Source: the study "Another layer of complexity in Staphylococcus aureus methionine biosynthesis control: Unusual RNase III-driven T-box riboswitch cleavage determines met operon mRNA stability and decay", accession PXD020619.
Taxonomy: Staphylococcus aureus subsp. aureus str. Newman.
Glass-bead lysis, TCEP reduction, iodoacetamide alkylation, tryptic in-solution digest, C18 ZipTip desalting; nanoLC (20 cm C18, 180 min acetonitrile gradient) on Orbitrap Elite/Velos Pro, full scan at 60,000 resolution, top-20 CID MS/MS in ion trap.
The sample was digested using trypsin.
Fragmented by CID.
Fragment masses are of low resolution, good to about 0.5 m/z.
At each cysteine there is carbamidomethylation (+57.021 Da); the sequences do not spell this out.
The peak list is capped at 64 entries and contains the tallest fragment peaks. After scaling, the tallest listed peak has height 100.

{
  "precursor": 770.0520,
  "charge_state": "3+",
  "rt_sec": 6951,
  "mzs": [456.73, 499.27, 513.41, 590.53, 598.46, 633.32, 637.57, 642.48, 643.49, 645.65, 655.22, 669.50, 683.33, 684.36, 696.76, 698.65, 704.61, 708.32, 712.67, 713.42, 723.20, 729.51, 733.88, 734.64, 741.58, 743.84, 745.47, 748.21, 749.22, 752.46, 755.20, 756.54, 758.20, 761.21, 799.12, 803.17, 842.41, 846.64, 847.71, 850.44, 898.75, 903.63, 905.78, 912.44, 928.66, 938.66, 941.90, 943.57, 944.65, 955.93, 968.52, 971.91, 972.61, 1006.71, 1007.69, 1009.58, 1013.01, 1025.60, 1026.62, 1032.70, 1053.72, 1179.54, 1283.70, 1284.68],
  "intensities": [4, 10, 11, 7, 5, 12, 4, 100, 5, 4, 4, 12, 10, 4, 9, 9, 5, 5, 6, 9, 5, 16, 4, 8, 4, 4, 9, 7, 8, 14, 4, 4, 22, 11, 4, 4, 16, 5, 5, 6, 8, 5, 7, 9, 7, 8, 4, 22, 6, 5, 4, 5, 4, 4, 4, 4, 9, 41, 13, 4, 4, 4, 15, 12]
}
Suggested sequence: CK(+8)PIFEELPGWTEDVTNVR(+10) [99%]
Mods: a heavy SILAC label on K2 and a heavy SILAC label on R19
Molecular formula: C90[13C]12H156N20[15N]6O32S
Monoisotopic mass: 2307.1324 Da
Precursor error: +0.8 ppm
Explained intensity: 54%
Bonds covered: 11 of 18
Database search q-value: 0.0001
Neutral mass: 2307.134 Da
Peak labels:
b7++ 456.73
y4 499.27
b8++ 513.41
b10++ 590.53
y5 598.46
y11-H2O++ 633.32
y11++ 642.48
b11++ 683.33
y6 713.42
b12++ 733.88
y7 842.41
b7 912.44
y8 943.57
y8 M+1 944.65
b16++ 955.93
y17++ 1006.71
b17++ 1013.01
b8 1025.60
b8 M+1 1026.62
b10 1179.54
y11 1283.70
y11 M+1 1284.68